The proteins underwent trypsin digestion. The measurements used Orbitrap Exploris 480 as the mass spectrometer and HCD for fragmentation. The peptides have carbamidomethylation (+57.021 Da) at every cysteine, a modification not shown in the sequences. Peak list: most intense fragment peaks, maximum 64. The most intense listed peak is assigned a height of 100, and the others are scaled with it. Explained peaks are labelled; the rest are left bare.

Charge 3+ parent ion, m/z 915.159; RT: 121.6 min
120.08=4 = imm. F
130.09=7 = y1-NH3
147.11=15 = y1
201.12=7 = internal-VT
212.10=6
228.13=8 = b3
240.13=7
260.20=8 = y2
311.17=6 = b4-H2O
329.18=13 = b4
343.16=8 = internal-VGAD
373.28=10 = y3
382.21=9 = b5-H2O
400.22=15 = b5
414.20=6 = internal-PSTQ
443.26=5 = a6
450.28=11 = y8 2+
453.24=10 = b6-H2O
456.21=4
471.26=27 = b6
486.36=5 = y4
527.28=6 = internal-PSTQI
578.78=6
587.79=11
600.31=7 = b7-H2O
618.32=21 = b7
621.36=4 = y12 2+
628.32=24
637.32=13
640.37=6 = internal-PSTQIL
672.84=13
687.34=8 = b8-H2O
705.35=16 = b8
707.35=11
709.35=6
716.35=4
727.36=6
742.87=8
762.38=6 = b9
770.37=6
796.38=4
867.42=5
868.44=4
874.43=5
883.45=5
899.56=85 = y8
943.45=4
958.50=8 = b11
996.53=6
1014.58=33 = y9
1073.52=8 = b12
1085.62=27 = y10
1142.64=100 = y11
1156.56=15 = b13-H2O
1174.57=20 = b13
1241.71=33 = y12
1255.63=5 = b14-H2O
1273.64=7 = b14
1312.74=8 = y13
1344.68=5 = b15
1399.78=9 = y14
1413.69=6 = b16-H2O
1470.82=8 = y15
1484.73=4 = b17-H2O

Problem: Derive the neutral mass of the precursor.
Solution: Applying (m/z − 1.00728) × 3 yields 2742.455 Da.

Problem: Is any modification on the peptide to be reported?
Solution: No modifications to list.

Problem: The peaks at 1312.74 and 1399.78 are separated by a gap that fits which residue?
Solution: The distance between the peaks is 87.04, which fits the residue mass of serine (S), 87.03.

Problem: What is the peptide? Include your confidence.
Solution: AGVTAAFSGPVDTVASAVGADPSTQILLK
Reliability: 99%

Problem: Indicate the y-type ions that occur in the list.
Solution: y1, y2, y3, y4, y8, y9, y10, y11, y12, y13, y14 and y15.

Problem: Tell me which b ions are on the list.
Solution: b3, b4, b5, b6, b7, b8, b9, b11, b12, b13, b14 and b15.